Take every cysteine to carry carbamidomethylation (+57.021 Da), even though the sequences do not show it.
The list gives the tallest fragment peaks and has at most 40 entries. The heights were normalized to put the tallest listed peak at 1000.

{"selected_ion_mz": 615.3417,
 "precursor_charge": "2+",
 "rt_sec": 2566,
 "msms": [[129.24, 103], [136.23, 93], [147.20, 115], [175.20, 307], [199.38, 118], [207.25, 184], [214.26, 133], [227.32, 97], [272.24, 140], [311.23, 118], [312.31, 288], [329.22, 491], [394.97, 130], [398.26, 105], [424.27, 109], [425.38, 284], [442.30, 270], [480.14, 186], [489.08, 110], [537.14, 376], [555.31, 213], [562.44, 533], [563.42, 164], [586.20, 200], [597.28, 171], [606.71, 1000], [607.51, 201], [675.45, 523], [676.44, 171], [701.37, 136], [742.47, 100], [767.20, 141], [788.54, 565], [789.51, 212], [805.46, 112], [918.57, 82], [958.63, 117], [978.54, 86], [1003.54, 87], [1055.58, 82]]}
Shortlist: {"[+42.0106]-DNGLLLHIHR": "strong"}
Mods: acetylation on the N-terminus
Bonds covered: 9 of 9
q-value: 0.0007
Protein match: Ribulose bisphosphate carboxylase large chain (rbcL, O03042)
Position in protein: 286-295
Protein's organism: Arabidopsis thaliana
Neutral mass: 1228.669 Da
Identified fragments: y1 = 175.20; b2 = 272.24; b3-H2O = 311.23; y2 = 312.31; b3 = 329.22; y6^2 = 394.97; b4-H2O = 424.27; y3 = 425.38; b4 = 442.30; y8^2 = 480.14; y9^2 = 537.14; b5 = 555.31; y4 = 562.44; y4 M+1 = 563.42; parent-H2O^2 = 606.71; y5 = 675.45; y5 M+1 = 676.44; y6 = 788.54; y6 M+1 = 789.51; b7 = 805.46; b8 = 918.57; y8 = 958.63; b9 = 1055.58

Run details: Sample origin: Arabidopsis thaliana. Proteins were digested with trypsin. MS/MS acquired on Orbitrap Fusion. Fragment masses are of low resolution, good to about 0.5 m/z.